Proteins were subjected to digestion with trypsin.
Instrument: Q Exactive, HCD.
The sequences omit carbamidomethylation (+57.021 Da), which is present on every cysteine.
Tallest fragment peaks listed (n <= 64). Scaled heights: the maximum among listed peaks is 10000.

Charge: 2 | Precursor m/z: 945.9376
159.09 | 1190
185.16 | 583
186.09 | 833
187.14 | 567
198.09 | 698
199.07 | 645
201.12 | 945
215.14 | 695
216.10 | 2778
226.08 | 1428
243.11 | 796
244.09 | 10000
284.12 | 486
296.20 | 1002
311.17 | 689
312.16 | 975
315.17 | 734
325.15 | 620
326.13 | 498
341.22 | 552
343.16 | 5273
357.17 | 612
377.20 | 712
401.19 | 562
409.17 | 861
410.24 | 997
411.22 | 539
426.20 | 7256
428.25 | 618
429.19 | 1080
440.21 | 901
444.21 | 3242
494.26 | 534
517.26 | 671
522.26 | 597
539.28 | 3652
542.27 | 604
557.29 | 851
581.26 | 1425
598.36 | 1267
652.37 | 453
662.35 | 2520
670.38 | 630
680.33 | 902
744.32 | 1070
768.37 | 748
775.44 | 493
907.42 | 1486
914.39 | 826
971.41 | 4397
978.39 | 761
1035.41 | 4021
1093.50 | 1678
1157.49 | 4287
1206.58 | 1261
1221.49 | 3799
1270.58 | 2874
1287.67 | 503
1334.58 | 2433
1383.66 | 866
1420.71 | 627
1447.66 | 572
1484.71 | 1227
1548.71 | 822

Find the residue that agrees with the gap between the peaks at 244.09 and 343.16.
The residue matching the gap of 99.07 is valine (V), residue mass 99.07.

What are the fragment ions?
* 377.20 = y3 +TEK
* 581.26 = y5 +GM(ox)
* 744.32 = y6 +Y
* 978.39 = y8 +SM(ox)
* 1035.41 = y9 +G
* 1221.49 = y10 +W
* 1334.58 = y11 +L
* 1447.66 = y12 +I
* 1548.71 = y13 +T
* 244.09 = b2 +NE
* 343.16 = b3 +V
* 444.21 = b4 +T
* 557.29 = b5 +I
* 670.38 = b6 +L
* 517.26 = y5-CH4SO
* 680.33 = y6-CH4SO
* 914.39 = y8-CH4SO
* 971.41 = y9-CH4SO
* 1157.49 = y10-CH4SO
* 1270.58 = y11-CH4SO
* 1383.66 = y12-CH4SO
* 1484.71 = y13-CH4SO
* 226.08 = b2-H2O
* 325.15 = b3-H2O
* 326.13 = b3-NH3
* 426.20 = b4-H2O
* 539.28 = b5-H2O
* 652.37 = b6-H2O
* 216.10 = a2
* 315.17 = a3
* 187.14 = int. TI-CO
* 201.12 = int. VT
* 215.14 = int. TI
* 159.09 = Imm-W

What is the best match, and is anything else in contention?
NEVTILWGSM(ox)YGM(ox)TEK
Chance of being right: 0.99